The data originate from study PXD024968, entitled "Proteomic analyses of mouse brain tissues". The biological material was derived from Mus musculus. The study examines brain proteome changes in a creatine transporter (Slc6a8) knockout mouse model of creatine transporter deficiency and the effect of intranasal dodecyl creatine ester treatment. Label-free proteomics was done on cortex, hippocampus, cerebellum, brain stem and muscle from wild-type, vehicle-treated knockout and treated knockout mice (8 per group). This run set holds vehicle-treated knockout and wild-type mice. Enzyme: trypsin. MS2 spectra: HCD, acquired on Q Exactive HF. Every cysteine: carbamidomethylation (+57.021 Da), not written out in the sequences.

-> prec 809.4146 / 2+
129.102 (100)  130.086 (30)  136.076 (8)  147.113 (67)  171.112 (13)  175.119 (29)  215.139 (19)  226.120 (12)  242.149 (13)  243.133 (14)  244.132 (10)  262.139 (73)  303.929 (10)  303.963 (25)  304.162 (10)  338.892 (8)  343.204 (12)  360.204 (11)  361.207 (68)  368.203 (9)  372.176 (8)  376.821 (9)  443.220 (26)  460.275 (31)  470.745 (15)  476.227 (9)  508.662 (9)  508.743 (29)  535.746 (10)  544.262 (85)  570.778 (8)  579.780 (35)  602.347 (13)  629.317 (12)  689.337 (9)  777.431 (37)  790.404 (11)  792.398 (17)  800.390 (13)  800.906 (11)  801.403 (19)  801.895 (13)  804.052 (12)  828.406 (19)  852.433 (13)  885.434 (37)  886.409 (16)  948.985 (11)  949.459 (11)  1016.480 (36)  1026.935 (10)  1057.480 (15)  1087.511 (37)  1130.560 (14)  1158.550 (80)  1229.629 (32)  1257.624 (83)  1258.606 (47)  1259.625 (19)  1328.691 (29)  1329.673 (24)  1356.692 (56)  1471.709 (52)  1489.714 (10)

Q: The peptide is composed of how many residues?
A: It has 16 residues.

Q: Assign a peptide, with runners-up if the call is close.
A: RAAQLCGAGMAAVVDK (confident, 99%)

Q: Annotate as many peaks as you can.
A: y1-18 129.102; y1-17 130.086; y1 147.113; int. AV 171.112; int. QL 242.149; y2-18 244.132; y2 262.139; y3-18 343.204; y3 361.207; b9^2 443.220; y4 460.275; b10^2 508.743; b11-17^2 535.746; b11^2 544.262; b12-18^2 570.778; b12^2 579.780; y6 602.347; b13^2 629.317; y8 790.404; prec-17^2 800.906; prec-17^2 13C 801.403; b8 828.406; b9 885.434; b10 1016.480; b11 1087.511; a12 1130.560; b12 1158.550; a13 1229.629; b13 1257.624; a14 1328.691; b14 1356.692; b15 1471.709

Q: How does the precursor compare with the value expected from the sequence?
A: That is an error of +1.2 ppm, since the calculated m/z is 809.4136.